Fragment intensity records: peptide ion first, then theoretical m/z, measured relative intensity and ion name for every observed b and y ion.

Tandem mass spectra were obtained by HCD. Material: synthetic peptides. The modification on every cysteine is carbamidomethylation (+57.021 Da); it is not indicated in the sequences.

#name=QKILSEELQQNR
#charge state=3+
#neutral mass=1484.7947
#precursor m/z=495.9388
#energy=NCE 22
No. | m/z | intensité | attribution
1 | 175.12 | 4 | y1+
2 | 209.11 | 2 | y3++
3 | 273.14 | 13 | y4++
4 | 289.16 | 18 | y2+
5 | 329.69 | 24 | y5++
6 | 350.21 | 4 | b6++
7 | 370.24 | 2 | b3+
8 | 394.21 | 5 | y6++
9 | 414.73 | 25 | b7++
10 | 417.22 | 62 | y3+
11 | 458.73 | 2 | y7++
12 | 471.27 | 20 | b8++
13 | 483.33 | 5 | b4+
14 | 502.24 | 5 | y8++
15 | 535.30 | 9 | b9++
16 | 545.28 | 100 | y4+
17 | 570.36 | 1 | b5+
18 | 599.33 | 3 | b10++
19 | 615.33 | 3 | y10++
20 | 658.36 | 32 | y5+
21 | 679.38 | 1 | y11++
22 | 699.40 | 5 | b6+
23 | 787.41 | 11 | y6+
24 | 828.45 | 36 | b7+
25 | 916.45 | 2 | y7+
26 | 941.53 | 9 | b8+
27 | 1003.48 | 2 | y8+

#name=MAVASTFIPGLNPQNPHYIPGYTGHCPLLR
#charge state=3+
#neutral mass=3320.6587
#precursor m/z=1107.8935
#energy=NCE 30
No. | m/z | intensité | attribution
1 | 175.12 | 11 | y1+
2 | 203.08 | 35 | b2+
3 | 302.15 | 37 | b3+
4 | 373.19 | 15 | b4+
5 | 498.34 | 11 | y4+
6 | 561.27 | 2 | b6+
7 | 635.82 | 7 | y11++
8 | 658.37 | 9 | y5+
9 | 708.34 | 9 | b7+
10 | 821.42 | 2 | b8+
11 | 852.45 | 7 | y7+
12 | 890.95 | 9 | y15++
13 | 1060.53 | 28 | y18++
14 | 1117.55 | 15 | y19++
15 | 1173.58 | 7 | y10+
16 | 1202.62 | 2 | b12+
17 | 1251.13 | 100 | y22++
18 | 1270.64 | 78 | y11+
19 | 1299.68 | 2 | b13+
20 | 1307.67 | 13 | y23++
21 | 1381.21 | 2 | y24++
22 | 1383.72 | 20 | y12+
23 | 1546.78 | 9 | y13+
24 | 1780.90 | 13 | y15+

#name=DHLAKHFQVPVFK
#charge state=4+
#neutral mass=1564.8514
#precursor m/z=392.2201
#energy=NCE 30
No. | m/z | intensité | attribution
1 | 147.11 | 35 | y1+
2 | 197.13 | 36 | y3++
3 | 245.65 | 33 | y4++
4 | 253.09 | 66 | b2+
5 | 294.18 | 100 | y2+
6 | 295.19 | 15 | y5++
7 | 326.50 | 1 | b8+++
8 | 351.69 | 4 | b6++
9 | 366.18 | 25 | b3+
10 | 393.25 | 22 | y3+
11 | 425.22 | 10 | b7++
12 | 437.21 | 9 | b4+
13 | 489.25 | 18 | b8++
14 | 490.30 | 67 | y4+
15 | 538.79 | 15 | b9++
16 | 565.31 | 3 | b5+
17 | 589.37 | 1 | y5+
18 | 849.44 | 1 | b7+

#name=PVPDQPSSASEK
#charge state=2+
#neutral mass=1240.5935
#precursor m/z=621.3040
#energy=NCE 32
No. | m/z | intensité | attribution
1 | 147.11 | 4 | y1+
2 | 197.13 | 33 | b2+
3 | 276.16 | 2 | y2+
4 | 363.19 | 5 | y3+
5 | 409.21 | 1 | b4+
6 | 434.22 | 3 | y4+
7 | 521.26 | 5 | y5+
8 | 523.24 | 96 | y10++
9 | 537.27 | 1 | b5+
10 | 572.78 | 5 | y11++
11 | 608.29 | 5 | y6+
12 | 705.34 | 74 | y7+
13 | 833.40 | 15 | y8+
14 | 948.43 | 21 | y9+
15 | 1045.48 | 100 | y10+
16 | 1144.55 | 2 | y11+

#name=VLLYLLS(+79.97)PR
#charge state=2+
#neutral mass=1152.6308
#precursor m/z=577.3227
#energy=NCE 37
No. | m/z | intensité | attribution
1 | 175.12 | 23 | y1+
2 | 213.16 | 100 | b2+
3 | 272.17 | 86 | y2+
4 | 326.24 | 19 | b3+
5 | 439.17 | 5 | y3+
6 | 527.79 | 3 | y8++
7 | 552.25 | 9 | y4+
8 | 665.34 | 19 | y5+
9 | 828.40 | 19 | y6+
10 | 941.49 | 10 | y7+

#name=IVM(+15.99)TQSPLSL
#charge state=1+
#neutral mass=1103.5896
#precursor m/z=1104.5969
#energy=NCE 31
No. | m/z | intensité | attribution
1 | 213.16 | 25 | b2+
2 | 219.13 | 13 | y2+
3 | 360.20 | 80 | b3+
4 | 429.27 | 100 | y4+
5 | 461.24 | 38 | b4+
6 | 516.30 | 45 | y5+
7 | 589.30 | 29 | b5+
8 | 676.33 | 52 | b6+

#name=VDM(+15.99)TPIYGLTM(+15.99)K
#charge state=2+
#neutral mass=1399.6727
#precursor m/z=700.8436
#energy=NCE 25
No. | m/z | intensité | attribution
1 | 147.11 | 3 | y1+
2 | 215.10 | 5 | b2+
3 | 294.15 | 4 | y2+
4 | 362.14 | 27 | b3+
5 | 395.20 | 11 | y3+
6 | 463.19 | 29 | b4+
7 | 469.75 | 7 | y8++
8 | 508.28 | 2 | y4+
9 | 520.28 | 2 | y9++
10 | 560.24 | 1 | b5+
11 | 565.30 | 21 | y5+
12 | 593.80 | 8 | y10++
13 | 651.31 | 5 | y11++
14 | 673.32 | 3 | b6+
15 | 728.36 | 20 | y6+
16 | 836.39 | 3 | b7+
17 | 841.45 | 4 | y7+
18 | 938.50 | 100 | y8+
19 | 1006.49 | 2 | b9+
20 | 1039.55 | 19 | y9+
21 | 1186.58 | 3 | y10+
22 | 1301.61 | 2 | y11+

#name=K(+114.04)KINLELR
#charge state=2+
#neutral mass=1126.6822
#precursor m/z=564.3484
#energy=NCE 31
No. | m/z | intensité | attribution
1 | 175.12 | 16 | y1+
2 | 288.20 | 36 | y2+
3 | 356.23 | 2 | b5++
4 | 371.24 | 24 | b2+
5 | 417.25 | 5 | y3+
6 | 443.28 | 9 | y7++
7 | 484.32 | 11 | b3+
8 | 530.33 | 7 | y4+
9 | 598.37 | 5 | b4+
10 | 644.37 | 34 | y5+
11 | 711.45 | 4 | b5+
12 | 757.46 | 100 | y6+
13 | 840.49 | 12 | b6+
14 | 885.55 | 19 | y7+
15 | 953.58 | 2 | b7+

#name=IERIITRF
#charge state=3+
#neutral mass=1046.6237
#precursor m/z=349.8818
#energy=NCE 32
No. | m/z | intensité | attribution
1 | 166.09 | 10 | y1+
2 | 322.19 | 5 | y2+
3 | 399.24 | 18 | b3+
4 | 403.26 | 26 | y6++
5 | 423.24 | 27 | y3+
6 | 467.78 | 100 | y7++
7 | 512.32 | 12 | b4+
8 | 536.32 | 19 | y4+
9 | 649.40 | 22 | y5+

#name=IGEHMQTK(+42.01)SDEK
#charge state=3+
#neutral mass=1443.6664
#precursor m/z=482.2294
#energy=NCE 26
No. | m/z | intensité | attribution
1 | 147.11 | 4 | y1+
2 | 171.11 | 2 | b2+
3 | 276.16 | 11 | y2+
4 | 375.19 | 1 | y6++
5 | 391.18 | 1 | y3+
6 | 437.21 | 1 | b4+
7 | 478.21 | 11 | y4+
8 | 484.24 | 1 | b8++
9 | 504.74 | 1 | y8++
10 | 568.25 | 2 | b5+
11 | 573.27 | 12 | y9++
12 | 585.27 | 3 | b10++
13 | 637.79 | 5 | y10++
14 | 648.32 | 6 | y5+
15 | 666.30 | 100 | y11++
16 | 696.31 | 3 | b6+
17 | 749.37 | 8 | y6+
18 | 797.36 | 2 | b7+
19 | 877.43 | 4 | y7+
20 | 1008.47 | 5 | y8+